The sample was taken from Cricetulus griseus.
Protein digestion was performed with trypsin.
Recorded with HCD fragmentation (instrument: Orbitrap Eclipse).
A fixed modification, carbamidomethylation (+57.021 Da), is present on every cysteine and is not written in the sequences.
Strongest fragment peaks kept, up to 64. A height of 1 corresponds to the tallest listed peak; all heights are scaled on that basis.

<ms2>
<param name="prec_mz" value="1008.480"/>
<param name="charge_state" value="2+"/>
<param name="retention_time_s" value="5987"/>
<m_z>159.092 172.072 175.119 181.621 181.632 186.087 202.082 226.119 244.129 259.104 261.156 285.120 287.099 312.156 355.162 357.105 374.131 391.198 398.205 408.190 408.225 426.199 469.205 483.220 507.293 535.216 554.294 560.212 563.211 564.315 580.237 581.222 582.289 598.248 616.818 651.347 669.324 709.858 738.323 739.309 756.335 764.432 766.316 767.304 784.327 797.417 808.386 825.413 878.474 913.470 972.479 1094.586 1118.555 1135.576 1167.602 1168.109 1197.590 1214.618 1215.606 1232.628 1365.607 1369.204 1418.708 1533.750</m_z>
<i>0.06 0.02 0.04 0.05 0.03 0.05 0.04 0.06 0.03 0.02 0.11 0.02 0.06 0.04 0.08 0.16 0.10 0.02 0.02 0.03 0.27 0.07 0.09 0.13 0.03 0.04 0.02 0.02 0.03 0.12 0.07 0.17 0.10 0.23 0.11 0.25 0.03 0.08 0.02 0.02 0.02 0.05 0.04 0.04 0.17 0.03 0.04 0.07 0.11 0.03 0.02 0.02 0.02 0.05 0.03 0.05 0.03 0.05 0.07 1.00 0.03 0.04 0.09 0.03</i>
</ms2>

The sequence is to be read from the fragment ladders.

For the precursor at m/z 1008.480 in charge state 2+, the neutral mass is 2014.945 Da.

y series, reading in from the C-terminus, initial value water plus a proton (19.018):
y2 261.156: +242.138 = a mass that would fit E + L/I, or K + N
y3 408.225: +147.069 = F
y4 507.293: +99.068 = V
y5 564.315: +57.022 = G
y6 651.347: +87.032 = S
y7 764.432: +113.085 = L/I
y8 878.474: +114.042 = N
y10 1135.576: +257.102 = a mass that would fit A + W, or C(+57.02) + P, or E + Q
y11 1232.628: +97.052 = P
y12 1418.708: +186.080 = W
Gap between the last y ion and the whole peptide (MH+): 597.24 = an unassigned stretch

b ladder as read from the N-terminus, with a proton (1.007) as the base:
b(n) 312.156: +311.149 = an unassigned stretch
b(n) 426.199: +114.043 = N
b(n) 483.220: +57.021 = G
b(n) 598.248: +115.028 = D
b(n) 784.327: +186.079 = W
b(n) 1365.607: +581.280 = an unassigned stretch

These steps get as far as <gap 311.149>NGDWP<gap 257.102>NLSGVF<gap 242.138>, leaving the gaps open. Leu and Ile weigh the same, so both are written L.

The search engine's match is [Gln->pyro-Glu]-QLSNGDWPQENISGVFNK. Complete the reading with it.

[Gln->pyro-Glu]-QLS accounts for the 311.149 gap (calc. 311.148).
QE accounts for the 257.102 gap (calc. 257.101).
NK accounts for the 242.138 gap (calc. 242.138).
The peptide's calculated mass is 2014.938 Da.

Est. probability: 99%
Fragment assignments: 261.16 is y2 | 408.23 is y3 | 507.29 is y4 | 564.32 is y5 | 651.35 is y6 | 764.43 is y7 | 878.47 is y8 | 1135.58 is y10 | 1232.63 is y11 | 616.82 is y11^2 | 1418.71 is y12 | 709.86 is y12^2 | 312.16 is b3 | 426.20 is b4 | 483.22 is b5 | 598.25 is b6 | 784.33 is b7 | 1365.61 is b12 | 244.13 is y2-17 | 391.20 is y3-17 | 1118.56 is y10-17 | 1214.62 is y11-18 | 1215.61 is y11-17 | 408.19 is b4-18 | 580.24 is b6-18 | 581.22 is b6-17 | 766.32 is b7-18 | 767.30 is b7-17 | 398.21 is a4 | 756.34 is a7 | 172.07 is int(NG) | 202.08 is int(SN) | 226.12 is int(PQ) | 259.10 is int(SNG) | 287.10 is int(NGD) | 355.16 is int(PQE) | 374.13 is int(SNGD) | 469.21 is int(PQEN) | 582.29 is int(PQENI) | 669.32 is int(PQENIS) | 159.09 is W immonium